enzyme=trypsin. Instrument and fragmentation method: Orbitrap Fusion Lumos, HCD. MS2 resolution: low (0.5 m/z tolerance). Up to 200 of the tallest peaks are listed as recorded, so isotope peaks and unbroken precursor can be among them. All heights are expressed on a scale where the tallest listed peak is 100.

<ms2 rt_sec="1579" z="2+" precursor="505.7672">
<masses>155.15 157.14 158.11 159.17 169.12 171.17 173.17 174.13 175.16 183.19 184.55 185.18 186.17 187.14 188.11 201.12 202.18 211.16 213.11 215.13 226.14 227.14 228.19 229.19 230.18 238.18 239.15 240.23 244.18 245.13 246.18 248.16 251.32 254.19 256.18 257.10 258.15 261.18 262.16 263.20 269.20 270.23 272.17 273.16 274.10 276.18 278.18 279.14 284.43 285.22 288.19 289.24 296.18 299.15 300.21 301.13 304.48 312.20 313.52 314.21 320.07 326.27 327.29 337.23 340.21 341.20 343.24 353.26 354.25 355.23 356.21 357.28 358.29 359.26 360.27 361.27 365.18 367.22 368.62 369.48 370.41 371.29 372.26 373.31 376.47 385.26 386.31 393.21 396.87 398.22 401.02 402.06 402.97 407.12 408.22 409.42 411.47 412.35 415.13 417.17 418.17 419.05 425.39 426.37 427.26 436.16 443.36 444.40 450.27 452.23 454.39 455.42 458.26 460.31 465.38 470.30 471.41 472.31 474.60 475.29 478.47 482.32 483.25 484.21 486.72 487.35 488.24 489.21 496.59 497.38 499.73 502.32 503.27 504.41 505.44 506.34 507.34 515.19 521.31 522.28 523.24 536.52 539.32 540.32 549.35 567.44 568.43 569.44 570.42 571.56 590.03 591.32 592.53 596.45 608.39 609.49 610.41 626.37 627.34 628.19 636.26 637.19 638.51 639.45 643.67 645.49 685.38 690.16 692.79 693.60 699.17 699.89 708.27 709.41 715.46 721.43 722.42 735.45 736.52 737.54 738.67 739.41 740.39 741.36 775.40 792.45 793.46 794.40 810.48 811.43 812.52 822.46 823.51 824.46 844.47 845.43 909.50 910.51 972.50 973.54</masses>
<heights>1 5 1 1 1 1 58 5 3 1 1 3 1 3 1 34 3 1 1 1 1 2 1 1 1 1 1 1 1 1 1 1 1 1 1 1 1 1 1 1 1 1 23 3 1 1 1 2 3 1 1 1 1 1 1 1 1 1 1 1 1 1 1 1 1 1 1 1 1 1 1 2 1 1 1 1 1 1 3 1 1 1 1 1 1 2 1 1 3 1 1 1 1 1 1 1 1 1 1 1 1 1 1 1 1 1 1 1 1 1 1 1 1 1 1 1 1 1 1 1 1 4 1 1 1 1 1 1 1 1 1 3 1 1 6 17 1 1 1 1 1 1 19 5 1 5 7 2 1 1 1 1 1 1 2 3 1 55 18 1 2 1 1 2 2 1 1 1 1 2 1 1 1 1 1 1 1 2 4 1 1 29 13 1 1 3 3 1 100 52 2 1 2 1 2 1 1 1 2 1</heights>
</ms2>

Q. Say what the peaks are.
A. y1-H2O (157.14) | a2 (173.17) | y1 (175.16) | b2 (201.12) | b3 (272.17) | a4 (357.28) | y4 (482.32) | y4 13C (483.25) | y5 (539.32) | y5 13C (540.32) | b7-H2O (568.43) | b7-H2O 13C (569.44) | y6 (626.37) | y6 13C (627.34) | y7 (739.41) | y7 13C (740.39) | y8-H2O (792.45) | y8 (810.48) | y8 13C (811.43)

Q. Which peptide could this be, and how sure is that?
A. TVALSGGYSR
Probability correct: 0.99

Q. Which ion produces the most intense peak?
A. m/z 810.48 is assigned as y8, that is, the last 8 residues (ALSGGYSR), charge 1+.

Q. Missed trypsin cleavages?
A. No missed cleavages.